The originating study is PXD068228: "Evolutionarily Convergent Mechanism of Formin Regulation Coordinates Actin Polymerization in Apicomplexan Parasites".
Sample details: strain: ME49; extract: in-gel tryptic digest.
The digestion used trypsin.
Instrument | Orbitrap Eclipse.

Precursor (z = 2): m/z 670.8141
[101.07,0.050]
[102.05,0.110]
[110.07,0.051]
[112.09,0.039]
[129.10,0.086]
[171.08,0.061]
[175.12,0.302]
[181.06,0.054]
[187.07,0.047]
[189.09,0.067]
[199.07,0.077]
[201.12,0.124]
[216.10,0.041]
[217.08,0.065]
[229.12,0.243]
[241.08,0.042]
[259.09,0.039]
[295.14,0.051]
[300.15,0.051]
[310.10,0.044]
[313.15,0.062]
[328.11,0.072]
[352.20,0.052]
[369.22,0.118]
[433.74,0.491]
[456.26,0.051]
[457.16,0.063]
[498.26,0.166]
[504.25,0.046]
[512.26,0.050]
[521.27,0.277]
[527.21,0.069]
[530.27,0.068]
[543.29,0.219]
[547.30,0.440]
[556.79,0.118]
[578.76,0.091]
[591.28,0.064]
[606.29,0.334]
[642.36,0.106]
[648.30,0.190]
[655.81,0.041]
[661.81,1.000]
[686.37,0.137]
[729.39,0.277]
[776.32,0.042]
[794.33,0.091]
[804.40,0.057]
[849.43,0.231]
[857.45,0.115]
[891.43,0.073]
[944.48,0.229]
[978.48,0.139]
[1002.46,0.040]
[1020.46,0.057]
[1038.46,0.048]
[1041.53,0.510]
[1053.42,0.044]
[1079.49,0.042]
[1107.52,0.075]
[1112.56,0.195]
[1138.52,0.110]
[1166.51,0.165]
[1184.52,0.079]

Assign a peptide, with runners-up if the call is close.
ESEEYRPFQR
How sure: near certain, 99%

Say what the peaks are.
{"661.81": "precursor-H2O^2+", "433.74": "y6^2+", "547.30": "y4", "606.29": "y9^2+", "175.12": "y1", "849.43": "y6-NH3", "498.26": "y7^2+", "1166.51": "b9", "978.48": "y7-NH3", "686.37": "y5-NH3", "102.05": "a1", "1138.52": "a9", "794.33": "b6", "199.07": "b2-H2O", "1107.52": "y8-NH3", "328.11": "b3-H2O", "530.27": "y4-NH3", "189.09": "a2", "217.08": "b2", "457.16": "b4-H2O", "1020.46": "b8-H2O", "352.20": "y5^2+", "101.07": "Q immonium", "1038.46": "b8", "776.32": "b6-H2O", "241.08": "internal EE-H2O", "259.09": "internal EE", "112.09": "R-NH3 immonium"}

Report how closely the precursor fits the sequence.
The error is -1.5 ppm, given a calculated m/z of 670.8151.

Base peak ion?
The annotation at m/z 661.81 is precursor-H2O^2+, which stands for the whole peptide after loss of water.

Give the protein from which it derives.
RER1 protein, putative (TGME49_291300, A0A125YZA5), residues 99 to 108.